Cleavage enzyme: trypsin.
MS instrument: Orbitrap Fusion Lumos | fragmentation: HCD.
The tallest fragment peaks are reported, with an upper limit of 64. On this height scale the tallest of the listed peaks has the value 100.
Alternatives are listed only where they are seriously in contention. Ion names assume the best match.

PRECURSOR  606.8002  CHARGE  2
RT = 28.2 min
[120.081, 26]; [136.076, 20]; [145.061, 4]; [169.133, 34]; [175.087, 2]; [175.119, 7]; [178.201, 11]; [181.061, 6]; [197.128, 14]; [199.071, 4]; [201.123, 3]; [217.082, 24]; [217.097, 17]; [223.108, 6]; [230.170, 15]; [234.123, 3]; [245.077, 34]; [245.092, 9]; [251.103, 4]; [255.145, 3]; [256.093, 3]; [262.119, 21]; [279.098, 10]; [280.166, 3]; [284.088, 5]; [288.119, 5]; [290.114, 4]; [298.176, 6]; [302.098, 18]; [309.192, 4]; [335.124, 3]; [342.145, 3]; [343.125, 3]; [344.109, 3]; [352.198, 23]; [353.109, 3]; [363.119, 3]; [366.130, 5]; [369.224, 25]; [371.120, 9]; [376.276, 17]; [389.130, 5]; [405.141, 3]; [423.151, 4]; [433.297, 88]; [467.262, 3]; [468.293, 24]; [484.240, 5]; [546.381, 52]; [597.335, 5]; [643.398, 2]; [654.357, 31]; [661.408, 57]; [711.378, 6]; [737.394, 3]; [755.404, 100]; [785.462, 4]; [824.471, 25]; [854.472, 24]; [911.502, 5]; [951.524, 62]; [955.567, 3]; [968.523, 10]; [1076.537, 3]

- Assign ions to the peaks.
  {"376.276": "y1 +K(+229.16)", "433.297": "y2 +G", "546.381": "y3 +L", "661.408": "y4 +D", "824.471": "y5 +Y", "911.502": "y6 +S", "968.523": "y7 +G", "245.077": "b2 +DE", "302.098": "b3 +G", "389.130": "b4 +S", "643.398": "y4-18", "284.088": "b3-18", "371.120": "b4-18", "217.082": "a2", "366.130": "int(SYD)", "423.151": "int(GSYD)", "136.076": "immonium Y", "230.170": "tag ion"}

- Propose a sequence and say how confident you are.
  DEGSYDLGK(+229.16)
Estimated confidence: 99%

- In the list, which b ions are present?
  b2, b3 and b4.

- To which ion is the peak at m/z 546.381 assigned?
  The peak at m/z 546.381 belongs to y3, i.e. the last 3 residues (LGK), charge 1+.

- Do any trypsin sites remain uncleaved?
  None were missed.